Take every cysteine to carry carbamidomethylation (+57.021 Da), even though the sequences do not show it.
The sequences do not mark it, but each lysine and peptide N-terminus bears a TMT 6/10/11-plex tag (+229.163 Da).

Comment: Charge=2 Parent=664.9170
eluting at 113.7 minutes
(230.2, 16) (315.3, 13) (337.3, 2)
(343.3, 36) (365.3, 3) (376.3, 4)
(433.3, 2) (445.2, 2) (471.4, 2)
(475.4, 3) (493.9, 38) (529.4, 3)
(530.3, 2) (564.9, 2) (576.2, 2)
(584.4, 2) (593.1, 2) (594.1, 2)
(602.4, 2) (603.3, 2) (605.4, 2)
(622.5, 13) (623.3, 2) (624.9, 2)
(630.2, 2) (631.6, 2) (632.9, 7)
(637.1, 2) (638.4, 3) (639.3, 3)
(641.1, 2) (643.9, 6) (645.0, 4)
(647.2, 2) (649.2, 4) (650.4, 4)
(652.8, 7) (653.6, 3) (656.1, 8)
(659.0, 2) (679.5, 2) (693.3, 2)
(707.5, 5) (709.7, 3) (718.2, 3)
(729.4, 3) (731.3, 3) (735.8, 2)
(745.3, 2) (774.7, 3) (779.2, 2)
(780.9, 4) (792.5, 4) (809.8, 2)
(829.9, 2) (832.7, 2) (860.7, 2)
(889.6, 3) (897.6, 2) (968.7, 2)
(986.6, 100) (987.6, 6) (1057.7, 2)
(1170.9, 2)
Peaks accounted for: y10 = 986.6; y10++ = 493.9; b1 = 343.3; y6 = 622.5; a1 = 315.3; prec-H2O++ = 656.1; y10 isotope = 987.6; b5 = 707.5; y8 = 792.5; y9 = 889.6; b9 = 1057.7; y6 isotope = 623.3
Possible sequences:
1. IPPGIPPGVPR (99%)
PTMs: only the fixed ones | Formula: C60[13C]4H106N15[15N]O14 | Backbone bonds with an ion: 5 of 10 | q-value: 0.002 | Protein: Isoform 5 of Dynamin-2 (DNM2, P50570-5) | Position in protein: 838-848 | Neutral mass: 1327.819 Da | Order taken from the database: G4-I5, P6-V9, P10-R11

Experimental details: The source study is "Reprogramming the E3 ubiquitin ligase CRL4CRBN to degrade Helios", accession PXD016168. The sample was prepared from Homo sapiens. Sample conditions: run type: fraction series; strain: Jurkat; material: cells; health: T-cell acute lymphoblastic leukemia cell line; time: 4 hours; tmt channels: vehicle (DMSO) x3, ALV1 1 µM, ALV2 1 µM; fraction: 17. Protease for the digest: trypsin. The mass spectrometer used was Orbitrap Fusion Lumos, with CID as the fragmentation method. MS2 resolution: low (0.5 m/z tolerance).